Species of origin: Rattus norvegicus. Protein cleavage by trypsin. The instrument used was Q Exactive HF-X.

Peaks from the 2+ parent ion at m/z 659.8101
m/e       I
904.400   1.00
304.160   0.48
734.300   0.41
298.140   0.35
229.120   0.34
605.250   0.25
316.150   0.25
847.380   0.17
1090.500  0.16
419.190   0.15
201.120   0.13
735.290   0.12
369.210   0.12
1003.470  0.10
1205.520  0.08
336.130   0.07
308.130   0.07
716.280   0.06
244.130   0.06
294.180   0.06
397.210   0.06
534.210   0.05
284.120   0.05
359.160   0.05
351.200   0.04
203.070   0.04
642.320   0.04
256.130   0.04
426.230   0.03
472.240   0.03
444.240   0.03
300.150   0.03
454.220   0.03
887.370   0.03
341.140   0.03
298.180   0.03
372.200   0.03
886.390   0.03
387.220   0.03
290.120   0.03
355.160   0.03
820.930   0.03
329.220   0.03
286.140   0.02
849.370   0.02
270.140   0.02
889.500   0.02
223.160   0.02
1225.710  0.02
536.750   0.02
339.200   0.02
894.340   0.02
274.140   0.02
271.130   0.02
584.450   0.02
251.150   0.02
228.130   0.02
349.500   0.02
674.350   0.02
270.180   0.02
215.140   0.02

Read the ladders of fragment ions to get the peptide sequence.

The precursor is at m/z 659.8101, its charge is 2+, and its neutral mass is 1317.606 Da.

For the y series, read from the C-terminus and start from water plus a proton (19.018):
y2 304.160: +285.142 = possibly E + R, or V + W
y3 419.190: +115.030 = D
y4 534.210: +115.020 = D
y5 605.250: +71.040 = A
y6 734.300: +129.050 = E
y7 847.380: +113.080 = L/I
y8 904.400: +57.020 = G
y9 1003.470: +99.070 = V
y10 1090.500: +87.030 = S
y11 1205.520: +115.020 = D
From: last y ion; to: whole peptide (MH+); difference: 113.09 = L/I

b ions read from the N-terminal end; the starting point is a proton (1.007):
b2 229.120: +228.113 = possibly D + L/I, or E + V, or M + P
b3 316.150: +87.030 = S
b ion 472.240: +156.090 = possibly R, or G + V

Result: LDSVGLEADD{285.142}, incomplete where a mass is shown. L = Leu or Ile.

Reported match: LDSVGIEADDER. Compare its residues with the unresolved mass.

285.142 Da is ER, whose residues add up to 285.144.
Whole peptide: calculated 1317.605 Da, measured 1317.606.

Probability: 99%
Matched peaks: 304.160 = y2+ +ER, 419.190 = y3+ +D, 534.210 = y4+ +D, 605.250 = y5+ +A, 734.300 = y6+ +E, 847.380 = y7+ +I, 904.400 = y8+ +G, 1003.470 = y9+ +V, 1090.500 = y10+ +S, 1205.520 = y11+ +D, 229.120 = b2+ +LD, 316.150 = b3+ +S, 472.240 = b5+ +VG, 716.280 = y6-H2O+, 886.390 = y8-H2O+, 887.370 = y8-NH3+, 536.750 = y10-H2O++, 298.140 = b3-H2O+, 397.210 = b4-H2O+, 201.120 = a2+, 244.130 = int. SVG, 270.180 = int. VGI